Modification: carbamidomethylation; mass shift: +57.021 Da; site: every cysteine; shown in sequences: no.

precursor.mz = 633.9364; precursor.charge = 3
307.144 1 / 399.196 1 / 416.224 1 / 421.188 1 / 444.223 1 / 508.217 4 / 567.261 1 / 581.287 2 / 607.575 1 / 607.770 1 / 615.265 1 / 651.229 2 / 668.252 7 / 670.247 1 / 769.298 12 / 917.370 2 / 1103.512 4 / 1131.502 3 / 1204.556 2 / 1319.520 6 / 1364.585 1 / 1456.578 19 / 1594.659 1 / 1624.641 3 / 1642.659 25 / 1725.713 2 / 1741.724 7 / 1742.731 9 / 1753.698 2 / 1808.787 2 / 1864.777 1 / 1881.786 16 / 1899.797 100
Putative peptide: GTVWHKDCFTCSNCK [99%]
Modified residues: only the fixed ones
Elemental formula: C79H118N24O25S3
Theoretical neutral mass: 1898.7862 Da
Share of listed intensity explained: 86%
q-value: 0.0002
Species: Homo sapiens
Fragment annotation: y2 (307.144); y3 (421.188); b4 (444.223); y4 (508.217); b5 (581.287); b10-H2O^2+ (607.770); y5-NH3 (651.229); y5 (668.252); y6 (769.298); a9 (1103.512); b9 (1131.502); y10 (1319.520); y11 (1456.578); y12-H2O (1624.641); y12 (1642.659); y13 (1741.724); y13 M+1 (1742.731); b14 (1753.698); parent (1899.797)

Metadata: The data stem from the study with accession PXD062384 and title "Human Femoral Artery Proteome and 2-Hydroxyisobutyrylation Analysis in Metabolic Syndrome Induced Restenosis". Origin (species): Homo sapiens. Proteins were subjected to digestion with trypsin. The data come from timsTOF Pro. Fragment m/z values are singly charged equivalents where a charge could be assigned, and as recorded otherwise.